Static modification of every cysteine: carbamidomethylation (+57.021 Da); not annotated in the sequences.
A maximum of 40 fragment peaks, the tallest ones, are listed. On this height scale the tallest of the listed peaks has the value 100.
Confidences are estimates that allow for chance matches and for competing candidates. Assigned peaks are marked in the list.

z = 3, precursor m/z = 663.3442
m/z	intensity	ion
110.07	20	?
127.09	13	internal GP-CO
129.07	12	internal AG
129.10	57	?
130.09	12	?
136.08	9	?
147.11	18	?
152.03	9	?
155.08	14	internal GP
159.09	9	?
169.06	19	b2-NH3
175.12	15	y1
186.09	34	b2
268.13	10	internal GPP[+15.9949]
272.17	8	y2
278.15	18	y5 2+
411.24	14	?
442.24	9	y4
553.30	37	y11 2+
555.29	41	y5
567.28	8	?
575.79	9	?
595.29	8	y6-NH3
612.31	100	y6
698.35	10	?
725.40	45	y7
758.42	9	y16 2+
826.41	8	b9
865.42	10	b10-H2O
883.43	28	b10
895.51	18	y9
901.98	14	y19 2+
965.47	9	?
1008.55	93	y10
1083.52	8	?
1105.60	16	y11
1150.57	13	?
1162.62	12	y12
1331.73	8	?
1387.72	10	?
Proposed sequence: GQTGEKGPAGPP[+15.9949]GLLGP[+15.9949]P[+15.9949]GPR
P(correct): 75%
Observed mass: 1987.011 Da

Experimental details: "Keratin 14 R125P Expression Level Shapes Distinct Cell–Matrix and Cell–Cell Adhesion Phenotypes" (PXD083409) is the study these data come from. The sample originates from Homo sapiens. Sample details: material: integrin adhesion complexes from keratinocytes; time: 72 h culture; extract: DTBP-crosslinked integrin adhesion complex isolation, in-gel trypsin digestion. For digestion, trypsin was used. Instrument for these spectra: Q Exactive HF.